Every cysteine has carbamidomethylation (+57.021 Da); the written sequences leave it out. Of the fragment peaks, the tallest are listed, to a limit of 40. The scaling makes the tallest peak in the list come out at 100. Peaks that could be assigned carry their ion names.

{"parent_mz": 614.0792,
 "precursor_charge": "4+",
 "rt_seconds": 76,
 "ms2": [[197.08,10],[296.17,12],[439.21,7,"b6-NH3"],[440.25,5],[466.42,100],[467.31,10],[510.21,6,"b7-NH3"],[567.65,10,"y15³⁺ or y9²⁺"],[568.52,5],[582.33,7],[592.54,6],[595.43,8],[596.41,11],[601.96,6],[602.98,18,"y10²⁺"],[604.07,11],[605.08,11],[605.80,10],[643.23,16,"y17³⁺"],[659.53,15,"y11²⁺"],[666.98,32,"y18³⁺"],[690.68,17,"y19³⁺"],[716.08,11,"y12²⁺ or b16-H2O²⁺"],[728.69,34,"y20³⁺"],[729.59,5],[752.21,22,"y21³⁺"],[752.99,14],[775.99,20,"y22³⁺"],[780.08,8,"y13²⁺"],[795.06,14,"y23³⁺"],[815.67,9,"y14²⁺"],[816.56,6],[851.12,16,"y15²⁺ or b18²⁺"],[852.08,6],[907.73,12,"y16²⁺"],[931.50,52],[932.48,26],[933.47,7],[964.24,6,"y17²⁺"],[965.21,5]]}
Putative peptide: AGAANAALLAAQILAQHDAELHQR [0.99]
Mods: none
Chemical formula: C105H173N35O33
Error: -2.4 ppm
Precursor neutral mass: 2452.288 Da
Residues the ladder does not order: L9-A10, Q12-I13, A15-R24

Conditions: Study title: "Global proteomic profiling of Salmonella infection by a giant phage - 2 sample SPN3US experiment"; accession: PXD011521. The digestion used trypsin. MS used: LTQ Orbitrap Velos. MS2 resolution: low (0.5 m/z tolerance).